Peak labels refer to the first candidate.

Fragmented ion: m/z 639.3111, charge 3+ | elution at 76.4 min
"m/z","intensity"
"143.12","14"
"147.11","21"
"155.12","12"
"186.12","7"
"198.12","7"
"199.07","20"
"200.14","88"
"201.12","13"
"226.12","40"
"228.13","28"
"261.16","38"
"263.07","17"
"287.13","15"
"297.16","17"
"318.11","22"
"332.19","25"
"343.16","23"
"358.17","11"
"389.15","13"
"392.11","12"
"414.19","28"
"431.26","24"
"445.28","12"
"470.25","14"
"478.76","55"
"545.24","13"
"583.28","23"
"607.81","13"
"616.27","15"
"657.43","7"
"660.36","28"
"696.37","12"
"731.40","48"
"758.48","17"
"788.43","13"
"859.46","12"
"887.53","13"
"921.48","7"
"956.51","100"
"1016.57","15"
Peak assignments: y1 = 147.11, y2 = 261.16, y4 = 445.28, y6 = 660.36, y7 = 731.40, y8 = 859.46, y9 = 956.51, y9(2+) = 478.76, b2 = 228.13, b3 = 343.16, b4 = 414.19, b5 = 545.24, b6 = 616.27, y9-NH3(2+) = 470.25, a2 = 200.14, PQ-CO internal = 198.12, PQ internal = 226.12, AQS internal = 287.13, PQA internal = 297.16, DAM internal = 318.11, ASQA internal = 358.17, DAMA internal = 389.15, PQASQA internal = 583.28
Best match: NIDAMAQSEPQASQAINK
Confidence: firm, 99%
Modifications: none
Formula: C78H130N24O30S
Precursor error: +0.5 ppm
Protein: Myristoyl transferase (B9G79_05555, A0A1Z3N6P3)
Location: 194-211
Species: Bdellovibrio bacteriovorus
Measured neutral mass: 1914.911 Da
Order taken from the database: N1-I2, Q7-E9, S13-Q14, A15-I16
Likely co-fragmented peptide: M(ox)DEETLIVGQK, charge 2, m/z 639.82; its peaks: b2 = 263.07, y3 = 332.19, b3 = 392.11, y4 = 431.26, y6 = 657.43, y7 = 758.48, y9 = 1016.57

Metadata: Sample details: organism: Bdellovibrio bacteriovorus; material: cells; extract: whole cell extract; method: Q Exactive, HCD, 120 min gradient. Enzymatic digestion was performed using trypsin. Fragmentation | HCD.